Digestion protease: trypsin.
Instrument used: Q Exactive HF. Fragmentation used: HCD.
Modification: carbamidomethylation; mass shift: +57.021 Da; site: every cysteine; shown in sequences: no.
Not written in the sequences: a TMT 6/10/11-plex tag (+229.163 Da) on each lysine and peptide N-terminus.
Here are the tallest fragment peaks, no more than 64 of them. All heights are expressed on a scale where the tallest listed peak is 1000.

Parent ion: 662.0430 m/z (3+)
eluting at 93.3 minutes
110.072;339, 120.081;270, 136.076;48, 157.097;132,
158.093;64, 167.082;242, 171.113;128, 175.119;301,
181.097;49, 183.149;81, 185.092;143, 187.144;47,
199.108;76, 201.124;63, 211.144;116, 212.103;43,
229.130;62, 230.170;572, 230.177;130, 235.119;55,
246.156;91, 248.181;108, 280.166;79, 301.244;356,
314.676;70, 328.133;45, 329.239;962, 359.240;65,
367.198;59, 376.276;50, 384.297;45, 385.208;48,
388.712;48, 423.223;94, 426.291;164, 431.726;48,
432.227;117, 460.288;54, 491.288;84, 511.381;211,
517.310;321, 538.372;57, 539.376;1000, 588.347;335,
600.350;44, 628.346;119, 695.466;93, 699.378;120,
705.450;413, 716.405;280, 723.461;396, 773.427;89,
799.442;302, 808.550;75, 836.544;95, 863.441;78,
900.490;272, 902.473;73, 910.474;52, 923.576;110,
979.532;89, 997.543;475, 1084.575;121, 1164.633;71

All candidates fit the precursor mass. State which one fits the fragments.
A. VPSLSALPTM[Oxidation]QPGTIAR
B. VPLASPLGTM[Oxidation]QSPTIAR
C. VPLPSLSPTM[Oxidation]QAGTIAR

Candidate C, VPLPSLSPTM[Oxidation]QAGTIAR.

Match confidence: confident, 99%
Peak annotations: 175.119 y1, 246.156 y2, 359.240 y3, 460.288 y4, 517.310 y5, 588.347 y6, 716.405 y7, 863.441 y8, 432.227 y8 2+, 329.239 b1, 426.291 b2, 539.376 b3, 723.461 b5, 836.544 b6, 923.576 b7, 158.093 y1-NH3, 229.130 y2-NH3, 699.378 y7-NH3, 799.442 y8-CH4SO, 423.223 y8-H2O 2+, 900.490 y9-CH4SO, 997.543 y10-CH4SO, 1084.575 y11-CH4SO, 705.450 b5-H2O, 301.244 a1, 511.381 a3, 695.466 a5, 808.550 a6, 157.097 internal PS-CO, 167.082 internal PS-H2O, 171.113 internal PT-CO, 181.097 internal PT-H2O, 183.149 internal PL-CO, 185.092 internal PS, 199.108 internal PT, 201.124 internal SL, 211.144 internal PL, 385.208 internal PSLS, 230.170 tag ion